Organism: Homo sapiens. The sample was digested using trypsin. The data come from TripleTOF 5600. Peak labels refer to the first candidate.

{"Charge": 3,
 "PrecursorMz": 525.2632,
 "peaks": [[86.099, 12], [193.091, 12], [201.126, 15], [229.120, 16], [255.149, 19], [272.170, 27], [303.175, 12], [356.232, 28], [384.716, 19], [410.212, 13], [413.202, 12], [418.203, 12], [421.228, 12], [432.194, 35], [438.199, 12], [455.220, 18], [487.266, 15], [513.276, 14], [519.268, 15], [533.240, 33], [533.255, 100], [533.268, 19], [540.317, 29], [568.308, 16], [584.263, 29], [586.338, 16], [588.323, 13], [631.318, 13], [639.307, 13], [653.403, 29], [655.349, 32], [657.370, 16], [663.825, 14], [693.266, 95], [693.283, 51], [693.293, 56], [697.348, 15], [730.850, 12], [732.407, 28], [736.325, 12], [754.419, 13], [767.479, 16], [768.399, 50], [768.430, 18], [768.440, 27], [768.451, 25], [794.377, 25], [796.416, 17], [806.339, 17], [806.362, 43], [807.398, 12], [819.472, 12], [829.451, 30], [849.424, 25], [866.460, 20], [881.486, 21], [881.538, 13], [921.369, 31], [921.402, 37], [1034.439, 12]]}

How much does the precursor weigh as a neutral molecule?
Neutral mass: 1572.768 Da; formula: (m/z − 1.00728) × 3.

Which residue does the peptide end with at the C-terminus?
The residue is arginine (R).

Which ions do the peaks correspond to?
86.099 (immonium L/I), 255.149 (y2-NH3), 272.170 (y2), 356.232 (b3), 384.716 (b7++), 519.268 (parent-H2O+++), 533.255 (y4), 540.317 (b5), 653.403 (b6), 693.283 (y5), 730.850 (y12++), 768.430 (b7), 806.362 (y6), 921.402 (y7)

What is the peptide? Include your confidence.
IKNPSIDLC[Carbamidomethyl]TC[Carbamidomethyl]PR
Reliability: 0.99